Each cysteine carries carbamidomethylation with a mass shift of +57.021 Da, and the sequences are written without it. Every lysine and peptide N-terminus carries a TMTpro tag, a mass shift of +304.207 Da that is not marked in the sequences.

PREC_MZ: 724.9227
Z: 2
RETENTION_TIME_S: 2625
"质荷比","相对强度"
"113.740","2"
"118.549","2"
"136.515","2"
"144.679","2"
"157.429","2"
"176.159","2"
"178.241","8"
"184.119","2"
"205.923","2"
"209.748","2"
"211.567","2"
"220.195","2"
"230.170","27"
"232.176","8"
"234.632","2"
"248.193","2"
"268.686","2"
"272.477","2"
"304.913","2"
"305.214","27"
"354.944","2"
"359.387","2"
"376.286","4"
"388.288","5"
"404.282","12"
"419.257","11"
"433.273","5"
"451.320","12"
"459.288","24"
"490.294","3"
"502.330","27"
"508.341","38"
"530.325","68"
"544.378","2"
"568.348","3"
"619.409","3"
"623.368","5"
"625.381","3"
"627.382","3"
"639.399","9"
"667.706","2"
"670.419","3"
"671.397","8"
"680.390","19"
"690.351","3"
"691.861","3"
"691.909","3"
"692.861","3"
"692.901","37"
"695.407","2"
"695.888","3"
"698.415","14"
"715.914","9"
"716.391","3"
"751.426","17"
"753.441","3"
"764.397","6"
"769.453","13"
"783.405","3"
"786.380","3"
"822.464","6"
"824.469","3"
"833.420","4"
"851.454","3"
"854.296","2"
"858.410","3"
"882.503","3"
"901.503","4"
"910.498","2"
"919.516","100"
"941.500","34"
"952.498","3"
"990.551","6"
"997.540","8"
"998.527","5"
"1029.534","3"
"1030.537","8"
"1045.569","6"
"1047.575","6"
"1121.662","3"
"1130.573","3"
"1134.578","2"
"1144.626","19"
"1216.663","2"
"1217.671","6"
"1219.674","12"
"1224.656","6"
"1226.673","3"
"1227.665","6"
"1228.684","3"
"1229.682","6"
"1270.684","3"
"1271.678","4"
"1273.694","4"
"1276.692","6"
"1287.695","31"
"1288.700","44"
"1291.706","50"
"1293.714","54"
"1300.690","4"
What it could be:
  PGAPAAGDGK, 0.99
Mass error: +1.9 ppm; Share of listed intensity explained: 45%; Bond coverage: 9 of 9; Order not fixed by the main ion series: none
Ions assigned:
451.320,y1
508.341,y2
623.368,y3
680.390,y4
751.426,y5
822.464,y6
919.516,y7
990.551,y8
1047.575,y9
459.288,b2
530.325,b3
627.382,b4
698.415,b5
769.453,b6
941.500,b8
998.527,b9
901.503,y7-H2O
502.330,a3
670.419,a5
715.914,prec-H2O++
305.214,intact tag

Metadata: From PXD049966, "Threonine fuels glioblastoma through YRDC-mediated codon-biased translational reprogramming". This one is from Homo sapiens. Digested with trypsin. The mass spectrometer used was Orbitrap Fusion Lumos, with HCD as the fragmentation method.